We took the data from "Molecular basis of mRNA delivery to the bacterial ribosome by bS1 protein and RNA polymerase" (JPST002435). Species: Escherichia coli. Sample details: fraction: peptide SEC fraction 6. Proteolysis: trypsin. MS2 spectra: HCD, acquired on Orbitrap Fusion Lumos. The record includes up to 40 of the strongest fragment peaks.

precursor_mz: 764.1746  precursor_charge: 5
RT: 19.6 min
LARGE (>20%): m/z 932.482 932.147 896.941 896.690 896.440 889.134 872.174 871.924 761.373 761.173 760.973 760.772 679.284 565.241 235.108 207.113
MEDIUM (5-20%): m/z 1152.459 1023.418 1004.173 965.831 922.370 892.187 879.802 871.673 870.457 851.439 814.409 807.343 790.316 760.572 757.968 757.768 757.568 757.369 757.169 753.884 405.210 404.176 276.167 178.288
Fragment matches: 932.482 b26+++ isotope, 760.973 prec-NH3^5 isotope, 207.113 a2+, 761.173 prec-NH3^5 2nd isotope, 679.284 y5+, 235.108 b2+, 760.772 prec-NH3^5, 932.147 b26+++, 761.373 prec-NH3^5 3rd isotope, 565.241 y4+, 889.134 b25+++, 807.343 y6+, 1023.418 y8+, 851.439 b24+++, 1004.173 b28+++, 405.210 y3+, 760.572 prec-H2O^5, 922.370 y7+, 1152.459 y9+, 276.167 y2+, 404.176 y6++, 790.316 y6-NH3+, 965.831 b27+++
Candidate sequences:
#1 AYVGVDPVKEPIPVRPTAHYTM[+15.9949]GGIETDQNC[+57.0215]ETR (confidence 0.90)
Chemical formula: C164H258N46O55S2
Calculated monoisotopic mass: 3815.8247 Da
Intensity explained: 55%
Bonds covered: 10 of 33
Organism: Escherichia coli
Stretches of unproven order: A1-Y2, V3-G24, T33-R34